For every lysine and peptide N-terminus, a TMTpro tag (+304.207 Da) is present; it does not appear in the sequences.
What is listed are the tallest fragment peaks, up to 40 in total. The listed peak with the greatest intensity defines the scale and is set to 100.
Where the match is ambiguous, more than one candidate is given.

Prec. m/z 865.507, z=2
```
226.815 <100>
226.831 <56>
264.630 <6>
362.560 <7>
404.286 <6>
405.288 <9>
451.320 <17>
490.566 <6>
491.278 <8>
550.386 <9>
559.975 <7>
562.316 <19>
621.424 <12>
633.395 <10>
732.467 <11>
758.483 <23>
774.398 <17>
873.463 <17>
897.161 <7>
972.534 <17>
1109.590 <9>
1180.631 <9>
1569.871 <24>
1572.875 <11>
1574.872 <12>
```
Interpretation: GEAPDVVHAVK, probability 99%
PTMs: only the fixed ones | Molecular formula: C65[13C]14H130N16[15N]4O22 | Calculated monoisotopic mass: 1729.0020 Da | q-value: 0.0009 | Taxon: Bdellovibrio bacteriovorus
Fragment matches:
m/z 451.320: y1
m/z 491.278: b2
m/z 550.386: y2
m/z 562.316: b3
m/z 621.424: y3
m/z 758.483: y4
m/z 774.398: b5
m/z 873.463: b6
m/z 972.534: b7
m/z 1109.590: b8
m/z 1180.631: b9

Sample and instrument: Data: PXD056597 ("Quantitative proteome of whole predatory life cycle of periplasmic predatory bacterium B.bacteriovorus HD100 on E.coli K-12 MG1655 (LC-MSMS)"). Organism(s): Bdellovibrio bacteriovorus HD100. Enzyme: trypsin. MS used: Orbitrap Fusion Lumos.